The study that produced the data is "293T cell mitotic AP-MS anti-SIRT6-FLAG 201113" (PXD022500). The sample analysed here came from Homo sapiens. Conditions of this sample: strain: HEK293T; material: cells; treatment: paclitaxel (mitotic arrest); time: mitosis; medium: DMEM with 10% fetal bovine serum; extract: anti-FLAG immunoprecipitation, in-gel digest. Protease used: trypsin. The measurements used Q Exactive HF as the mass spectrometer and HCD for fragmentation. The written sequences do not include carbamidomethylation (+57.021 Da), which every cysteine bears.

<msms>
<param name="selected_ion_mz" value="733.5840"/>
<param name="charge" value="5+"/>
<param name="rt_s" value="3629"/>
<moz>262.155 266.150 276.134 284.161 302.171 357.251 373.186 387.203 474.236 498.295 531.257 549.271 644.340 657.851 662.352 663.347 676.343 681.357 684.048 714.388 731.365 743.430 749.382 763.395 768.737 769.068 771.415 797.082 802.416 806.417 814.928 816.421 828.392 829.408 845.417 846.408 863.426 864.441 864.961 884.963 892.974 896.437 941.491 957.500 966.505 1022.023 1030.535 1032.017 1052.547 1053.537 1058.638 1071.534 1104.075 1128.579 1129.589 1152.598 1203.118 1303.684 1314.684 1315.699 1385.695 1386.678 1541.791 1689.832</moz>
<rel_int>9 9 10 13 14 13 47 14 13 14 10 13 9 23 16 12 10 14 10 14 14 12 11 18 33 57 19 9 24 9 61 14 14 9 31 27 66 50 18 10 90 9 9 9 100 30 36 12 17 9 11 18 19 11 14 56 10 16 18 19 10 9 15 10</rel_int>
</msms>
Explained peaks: PVS-H2O internal 266.150 | FQ internal 276.134 | PVS internal 284.161 | SLT internal 302.171 | y3 357.251 | PFQ internal 373.186 | b4-H2O 387.203 | b5-H2O 474.236 | PVSLT internal 498.295 | b6-H2O 531.257 | b6 549.271 | b7-H2O 644.340 | y11++ 657.851 | b7 662.352 | PFQFGV internal 676.343 | y12++ 714.388 | b8-H2O 731.365 | y6 743.430 | b8 749.382 | y20+++ 768.737 | y20+++ isotope 769.068 | y13++ 771.415 | y21+++ 802.416 | y14-NH3++ 806.417 | y14++ 814.928 | b9-H2O 845.417 | b9-NH3 846.408 | b9 863.426 | y16++ 892.974 | y17-H2O++ 957.500 | y17++ 966.505 | y18-NH3++ 1022.023 | y18++ 1030.535 | y19++ 1104.075 | b12-H2O 1128.579 | b12-H2O isotope 1129.589 | y20++ 1152.598 | y21++ 1203.118 | y11 1314.684
Best match: FGLSSGLSNPVSLTPFQFGVSNLGQEEKKEELPK (prob. 99%)
PTMs: none
Precursor error: +0.1 ppm
Intensity explained: 74%
Bonds covered: 16 of 33
From protein: Nuclear pore complex protein Nup153 (NUP153, P49790)
Protein positions: 983-1016
Protein's organism: Homo sapiens
Measured neutral mass: 3662.884 Da
Stretches of unproven order: F1-G6, P10-L13, G19-V20, G24-K28, K29-E31, L32-K34